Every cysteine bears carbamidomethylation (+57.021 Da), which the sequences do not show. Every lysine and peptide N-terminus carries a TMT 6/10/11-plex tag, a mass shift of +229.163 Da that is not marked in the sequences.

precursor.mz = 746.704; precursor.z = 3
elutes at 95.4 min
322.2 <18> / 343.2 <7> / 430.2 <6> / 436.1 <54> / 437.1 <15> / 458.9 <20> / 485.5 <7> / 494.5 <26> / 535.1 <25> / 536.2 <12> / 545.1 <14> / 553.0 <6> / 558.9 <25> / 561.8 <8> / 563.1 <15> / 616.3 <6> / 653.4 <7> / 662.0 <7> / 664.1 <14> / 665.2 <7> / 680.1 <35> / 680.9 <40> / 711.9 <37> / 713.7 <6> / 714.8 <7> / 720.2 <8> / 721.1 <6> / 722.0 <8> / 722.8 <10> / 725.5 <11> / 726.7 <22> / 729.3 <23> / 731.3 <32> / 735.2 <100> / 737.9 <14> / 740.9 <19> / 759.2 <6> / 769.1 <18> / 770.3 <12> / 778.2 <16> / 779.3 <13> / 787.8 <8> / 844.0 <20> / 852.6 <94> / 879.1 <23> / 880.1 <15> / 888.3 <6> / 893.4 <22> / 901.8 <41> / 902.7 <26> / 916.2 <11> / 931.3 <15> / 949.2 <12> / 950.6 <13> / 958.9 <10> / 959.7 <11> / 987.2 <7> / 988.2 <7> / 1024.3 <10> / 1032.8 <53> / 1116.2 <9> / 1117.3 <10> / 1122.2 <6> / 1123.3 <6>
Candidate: LSGPGQFAENETNEVNFR
Probability: 0.99
Other contenders: none in contention
Modified residues: only the fixed ones
Theoretical neutral mass: 2237.0916 Da
Matched intensity: 60%
Bond coverage: 13 of 17
Taxon: Mus musculus
Measured neutral mass: 2237.090 Da
Peptide ends: one end was not made by the enzyme
Order taken from the database: G3-Q6, N10-E11
Fragment matches:
322.2 <18> "y2" / 343.2 <7> "b1" / 430.2 <6> "b2" / 436.1 <54> "y3" / 437.1 <15> "y3 isotope" / 458.9 <20> "?" / 485.5 <7> "?" / 494.5 <26> "?" / 535.1 <25> "y4" / 536.2 <12> "y4 isotope" / 545.1 <14> "?" / 553.0 <6> "?" / 558.9 <25> "b9²⁺" / 561.8 <8> "y9²⁺" / 563.1 <15> "?" / 616.3 <6> "?" / 653.4 <7> "?" / 662.0 <7> "y11²⁺" / 664.1 <14> "y5" / 665.2 <7> "y5 isotope" / 680.1 <35> "b11²⁺" / 680.9 <40> "?" / 711.9 <37> "?" / 713.7 <6> "?" / 714.8 <7> "?" / 720.2 <8> "?" / 721.1 <6> "?" / 722.0 <8> "?" / 722.8 <10> "?" / 725.5 <11> "?" / 726.7 <22> "?" / 729.3 <23> "?" / 731.3 <32> "b12²⁺" / 735.2 <100> "y12²⁺" / 737.9 <14> "?" / 740.9 <19> "precursor-H2O³⁺" / 759.2 <6> "?" / 769.1 <18> "b6" / 770.3 <12> "b6 isotope" / 778.2 <16> "y6" / 779.3 <13> "?" / 787.8 <8> "b13²⁺" / 844.0 <20> "?" / 852.6 <94> "b14²⁺" / 879.1 <23> "y7" / 880.1 <15> "y7 isotope" / 888.3 <6> "?" / 893.4 <22> "?" / 901.8 <41> "b15²⁺" / 902.7 <26> "?" / 916.2 <11> "b7" / 931.3 <15> "?" / 949.2 <12> "?" / 950.6 <13> "?" / 958.9 <10> "b16²⁺" / 959.7 <11> "?" / 987.2 <7> "b8" / 988.2 <7> "?" / 1024.3 <10> "?" / 1032.8 <53> "b17²⁺" / 1116.2 <9> "b9" / 1117.3 <10> "?" / 1122.2 <6> "y9" / 1123.3 <6> "?"

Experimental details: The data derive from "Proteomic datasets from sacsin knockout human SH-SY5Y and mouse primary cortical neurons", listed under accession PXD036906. The analysed material came from Mus musculus. Protein cleavage by trypsin. Peptides were fragmented with CID. The fragment scans are low resolution (about ±0.5 m/z).